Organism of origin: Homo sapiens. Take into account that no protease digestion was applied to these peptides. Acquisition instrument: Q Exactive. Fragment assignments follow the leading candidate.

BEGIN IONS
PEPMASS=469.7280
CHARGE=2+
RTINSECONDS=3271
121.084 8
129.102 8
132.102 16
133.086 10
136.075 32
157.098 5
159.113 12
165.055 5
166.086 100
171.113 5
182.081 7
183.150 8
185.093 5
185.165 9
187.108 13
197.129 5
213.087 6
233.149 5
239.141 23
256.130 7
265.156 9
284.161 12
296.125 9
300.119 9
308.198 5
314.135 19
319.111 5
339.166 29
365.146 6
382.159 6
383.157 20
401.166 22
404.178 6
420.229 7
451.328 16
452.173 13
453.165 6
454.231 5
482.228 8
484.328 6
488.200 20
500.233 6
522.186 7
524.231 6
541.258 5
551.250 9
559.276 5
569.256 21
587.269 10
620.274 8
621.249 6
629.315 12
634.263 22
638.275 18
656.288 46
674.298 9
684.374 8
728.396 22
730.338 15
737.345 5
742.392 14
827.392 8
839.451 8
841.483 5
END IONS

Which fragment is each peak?
166.086 → y1
656.288 → b7-H2O
401.166 → b4
569.256 → b6-H2O
488.200 → b5
383.157 → b4-H2O
314.135 → internal PDT
587.269 → b6
296.125 → internal PDT-H2O
300.119 → b3
674.298 → b7
265.156 → y2
500.233 → internal PDTSV
559.276 → a6
157.098 → a2
185.093 → b2

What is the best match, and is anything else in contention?
SPDTSVSVF (almost certain)

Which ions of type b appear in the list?
b2, b3, b4, b5, b6 and b7.

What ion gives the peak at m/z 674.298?
The peak at m/z 674.298 belongs to b7, i.e. the first 7 residues (SPDTSVS), charge 1+.

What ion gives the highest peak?
At m/z 166.086: y1, corresponding to the last residue (F), charge 1+.